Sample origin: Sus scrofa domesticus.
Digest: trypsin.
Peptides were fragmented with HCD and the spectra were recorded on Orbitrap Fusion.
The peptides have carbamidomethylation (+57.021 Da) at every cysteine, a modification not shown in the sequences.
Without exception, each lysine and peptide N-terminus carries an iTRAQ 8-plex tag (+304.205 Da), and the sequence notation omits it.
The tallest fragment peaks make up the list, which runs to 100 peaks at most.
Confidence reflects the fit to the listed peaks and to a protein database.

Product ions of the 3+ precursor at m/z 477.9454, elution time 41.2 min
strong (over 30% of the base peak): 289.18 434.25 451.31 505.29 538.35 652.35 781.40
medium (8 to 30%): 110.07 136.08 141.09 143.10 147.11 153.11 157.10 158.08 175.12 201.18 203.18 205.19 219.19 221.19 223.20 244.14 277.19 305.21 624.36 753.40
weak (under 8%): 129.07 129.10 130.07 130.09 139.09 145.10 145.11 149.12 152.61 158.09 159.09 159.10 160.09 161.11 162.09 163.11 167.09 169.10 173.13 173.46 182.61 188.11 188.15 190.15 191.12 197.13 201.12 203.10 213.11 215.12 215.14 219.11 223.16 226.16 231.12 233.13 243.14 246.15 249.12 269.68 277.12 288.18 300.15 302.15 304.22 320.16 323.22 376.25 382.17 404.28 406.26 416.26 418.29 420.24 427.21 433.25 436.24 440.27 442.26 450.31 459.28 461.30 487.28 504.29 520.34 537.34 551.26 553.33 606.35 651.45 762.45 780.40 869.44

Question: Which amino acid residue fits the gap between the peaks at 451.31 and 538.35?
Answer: The observed gap, 87.04, agrees with the residue mass of serine (S), 87.03.

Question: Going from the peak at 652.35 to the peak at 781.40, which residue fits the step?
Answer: A gap of 129.05 fits glutamate (E), residue mass 129.04.

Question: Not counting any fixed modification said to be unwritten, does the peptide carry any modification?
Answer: No, there is none to report.

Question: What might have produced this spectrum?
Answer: EAFEISK - 0.95

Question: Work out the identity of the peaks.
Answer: 226.16 y1 2+, 269.68 y2 2+, 305.21 tag ion, 406.26 a1, 434.25 b1, 451.31 y1, 487.28 b2-H2O, 505.29 b2, 520.34 y2-H2O, 538.35 y2, 624.36 a3, 652.35 b3, 753.40 a4, 762.45 y4-H2O, 781.40 b4

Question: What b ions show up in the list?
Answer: b1, b2, b3 and b4.

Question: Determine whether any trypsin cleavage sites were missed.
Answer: None present.

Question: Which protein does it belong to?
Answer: Tyrosine 3-monooxygenase/tryptophan 5-monooxygenase activation protein, beta (YWHAB, A0A0B8RVD2), residues 153 to 159.

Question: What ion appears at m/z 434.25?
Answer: Identity of m/z 434.25: b1 - the first residue (E), charge 1+.